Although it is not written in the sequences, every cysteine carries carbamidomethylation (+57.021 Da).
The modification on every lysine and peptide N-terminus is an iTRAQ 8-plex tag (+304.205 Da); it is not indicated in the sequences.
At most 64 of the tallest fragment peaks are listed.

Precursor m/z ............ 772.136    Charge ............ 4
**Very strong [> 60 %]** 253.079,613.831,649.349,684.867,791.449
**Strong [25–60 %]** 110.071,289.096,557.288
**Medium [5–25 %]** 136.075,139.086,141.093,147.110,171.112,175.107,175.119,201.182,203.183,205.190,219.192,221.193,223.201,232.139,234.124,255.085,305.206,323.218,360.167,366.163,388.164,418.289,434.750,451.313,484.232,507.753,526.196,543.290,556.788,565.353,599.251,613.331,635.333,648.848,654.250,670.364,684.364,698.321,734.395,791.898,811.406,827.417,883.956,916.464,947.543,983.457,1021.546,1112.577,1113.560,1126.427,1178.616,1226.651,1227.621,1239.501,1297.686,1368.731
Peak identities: y(1) +R (175.119), y(2) +G (232.139), y(4) +HD (484.232), y(5) +D (599.251), y(6) +V (698.321), y(7) +L (811.406), y(9) +PI (1021.546), b(15)++ (983.457), imm H (110.071)
Candidates:
1. VFNTDESSDVHPFGEVPILVDHDGR	0.90
Modifications: only the fixed ones
Cleavages seen: 8 of 24
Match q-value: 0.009
Organism: Penaeus vannamei
Measured neutral mass: 3084.515 Da
Residues the ladder does not order: V1-E15, P17-I18, H22-D23

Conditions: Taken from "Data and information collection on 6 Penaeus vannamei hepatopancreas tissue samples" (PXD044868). This sample is of Penaeus vannamei origin. The enzyme used for digestion was trypsin. The mass spectrometer used for acquisition was Q Exactive HF.